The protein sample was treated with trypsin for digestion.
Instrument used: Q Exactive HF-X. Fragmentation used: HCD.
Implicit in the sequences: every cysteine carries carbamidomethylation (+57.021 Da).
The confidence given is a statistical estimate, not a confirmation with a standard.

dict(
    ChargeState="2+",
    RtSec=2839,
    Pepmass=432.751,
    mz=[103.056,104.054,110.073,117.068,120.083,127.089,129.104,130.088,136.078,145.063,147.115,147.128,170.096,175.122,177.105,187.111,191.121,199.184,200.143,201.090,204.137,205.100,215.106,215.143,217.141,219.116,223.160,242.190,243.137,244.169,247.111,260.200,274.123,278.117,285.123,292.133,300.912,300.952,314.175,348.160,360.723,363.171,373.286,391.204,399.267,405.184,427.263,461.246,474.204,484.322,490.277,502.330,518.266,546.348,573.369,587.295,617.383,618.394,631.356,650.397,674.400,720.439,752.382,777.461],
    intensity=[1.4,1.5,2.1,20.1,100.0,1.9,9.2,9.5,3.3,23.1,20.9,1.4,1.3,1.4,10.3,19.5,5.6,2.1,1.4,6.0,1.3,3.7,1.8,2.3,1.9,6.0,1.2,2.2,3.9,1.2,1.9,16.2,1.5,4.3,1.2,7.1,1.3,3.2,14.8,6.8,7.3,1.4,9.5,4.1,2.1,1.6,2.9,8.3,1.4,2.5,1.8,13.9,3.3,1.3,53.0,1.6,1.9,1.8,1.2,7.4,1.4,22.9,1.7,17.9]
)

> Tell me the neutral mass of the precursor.
It comes to 863.487 Da, via (m/z − 1.00728) × 2.

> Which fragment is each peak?
147.12 [y(1)], 260.20 [y(2)], 373.29 [y(3)], 502.33 [y(4)], 573.37 [y(5)], 720.44 [y(6)], 360.72 [y(6)++], 777.46 [y(7)], 145.06 [b(2)], 292.13 [b(3)], 363.17 [b(4)], 129.10 [y(1)-H2O], 130.09 [y(1)-NH3], 242.19 [y(2)-H2O], 484.32 [y(4)-H2O], 274.12 [b(3)-H2O], 474.20 [b(5)-H2O], 587.30 [b(6)-H2O], 117.07 [a(2)], 177.11 [internal GF-CO], 191.12 [internal FA-CO], 201.09 [internal AE], 205.10 [internal GF], 215.14 [internal EL-CO], 219.12 [internal FA], 243.14 [internal EL], 314.18 [internal AEL], 348.16 [internal FAE], 405.18 [internal GFAE], 427.26 [internal AELI], 461.25 [internal FAEL], 120.08 [imm F]

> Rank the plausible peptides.
SGFAELIK
Match confidence: 0.99

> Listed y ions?
y1, y2, y3, y4, y5, y6 and y7.

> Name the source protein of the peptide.
3-dehydroquinate synthase (aroB, A0A1D2LLQ3, Brochothrix thermosphacta), residues 181 to 188.

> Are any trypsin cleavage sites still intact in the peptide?
No missed cleavages.